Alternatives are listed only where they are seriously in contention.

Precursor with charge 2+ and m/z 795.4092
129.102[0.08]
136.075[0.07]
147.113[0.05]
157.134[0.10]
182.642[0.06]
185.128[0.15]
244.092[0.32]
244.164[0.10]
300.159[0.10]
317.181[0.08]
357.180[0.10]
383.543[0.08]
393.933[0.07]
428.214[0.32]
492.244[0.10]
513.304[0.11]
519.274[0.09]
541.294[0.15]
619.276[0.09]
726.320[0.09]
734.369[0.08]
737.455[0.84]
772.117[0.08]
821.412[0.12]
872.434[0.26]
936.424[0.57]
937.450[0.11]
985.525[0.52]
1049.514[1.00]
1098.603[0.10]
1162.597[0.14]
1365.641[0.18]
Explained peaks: {"147.113": "y1 +K", "244.164": "y2 +P", "492.244": "y4 +TM[+15.9949]", "734.369": "y6 +EI", "821.412": "y7 +S", "936.424": "y8 +N[+0.9840]", "1049.514": "y9 +L", "1162.597": "y10 +I", "185.128": "b2 +AL", "300.159": "b3 +D", "428.214": "b4 +Q", "541.294": "b5 +I", "129.102": "y1-H2O", "872.434": "y8-CH4SO", "1098.603": "y10-CH4SO", "157.134": "a2", "513.304": "a5", "244.092": "internal DQ"}
Possible peptides:
* ALDQILN[+0.9840]SEITM[+15.9949]PK (99%)
Chemical formula: C68H116N16O25S
Share of listed intensity explained: 61%
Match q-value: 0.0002
From protein: Pentatricopeptide repeat-containing protein 2, mitochondrial-like (LOC113504744, A0A7E5WRQ0)
Location: 339-352
Taxon: Trichoplusia ni
Observed mass: 1588.804 Da
Residues the ladder does not order: A1-L2, E9-I10, T11-M12

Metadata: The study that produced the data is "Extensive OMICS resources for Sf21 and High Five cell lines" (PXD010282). Species in the dataset: Spodoptera frugiperda and Trichoplusia ni. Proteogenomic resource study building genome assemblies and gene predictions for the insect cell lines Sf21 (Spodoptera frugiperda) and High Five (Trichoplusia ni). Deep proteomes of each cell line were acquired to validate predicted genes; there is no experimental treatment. Sample details: strain: High Five; material: cells; extract: tryptic peptides, high pH reversed-phase prefractionated; method: MaxQuant Andromeda peak list, HCD FTMS. The digestion used trypsin. These are deconvoluted peaks, so an ion of higher charge, the precursor included, can appear at its 1+ m/z.